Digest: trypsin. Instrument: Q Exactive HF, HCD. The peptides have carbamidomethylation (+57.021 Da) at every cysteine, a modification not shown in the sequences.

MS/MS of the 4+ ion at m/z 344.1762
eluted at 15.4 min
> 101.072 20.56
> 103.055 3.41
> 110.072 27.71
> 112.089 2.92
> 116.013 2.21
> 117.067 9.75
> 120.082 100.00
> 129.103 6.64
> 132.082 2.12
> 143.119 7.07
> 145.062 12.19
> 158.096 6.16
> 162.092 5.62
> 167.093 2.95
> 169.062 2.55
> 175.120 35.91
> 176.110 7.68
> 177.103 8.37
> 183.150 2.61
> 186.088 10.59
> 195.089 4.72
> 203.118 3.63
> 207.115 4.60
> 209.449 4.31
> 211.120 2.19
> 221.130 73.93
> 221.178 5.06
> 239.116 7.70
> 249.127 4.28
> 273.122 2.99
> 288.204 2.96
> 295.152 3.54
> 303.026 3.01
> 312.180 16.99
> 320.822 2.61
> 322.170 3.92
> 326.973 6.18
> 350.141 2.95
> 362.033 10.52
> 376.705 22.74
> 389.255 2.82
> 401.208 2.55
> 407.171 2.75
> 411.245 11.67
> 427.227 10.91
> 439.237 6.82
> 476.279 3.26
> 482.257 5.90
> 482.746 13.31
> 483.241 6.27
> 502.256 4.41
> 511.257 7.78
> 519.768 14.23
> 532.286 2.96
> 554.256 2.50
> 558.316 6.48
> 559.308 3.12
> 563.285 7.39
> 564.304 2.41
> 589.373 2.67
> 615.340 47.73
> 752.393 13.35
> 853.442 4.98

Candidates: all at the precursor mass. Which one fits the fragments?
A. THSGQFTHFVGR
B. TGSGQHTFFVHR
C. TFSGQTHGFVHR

TFSGQTHGFVHR, candidate C.

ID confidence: secure, 99%
Matched peaks:
Q immonium: 101.07
H immonium: 110.07
R-NH3 immonium: 112.09
internal SG-CO: 117.07
F immonium: 120.08
internal SG: 145.06
y1-NH3: 158.10
internal HG-CO: 167.09
y1: 175.12
internal GQ: 186.09
internal HG: 195.09
internal TH-CO: 211.12
a2: 221.13
internal TH: 239.12
b2: 249.13
internal SGQ: 273.12
y2-NH3: 295.15
y2: 312.18
y6²⁺: 376.71
y3: 411.25
y7²⁺: 427.23
y8-H2O²⁺: 482.26
y8-NH3²⁺: 482.75
y9-NH3²⁺: 511.26
y9²⁺: 519.77
y4: 558.32
y10²⁺: 563.29
y5: 615.34
y6: 752.39
y7: 853.44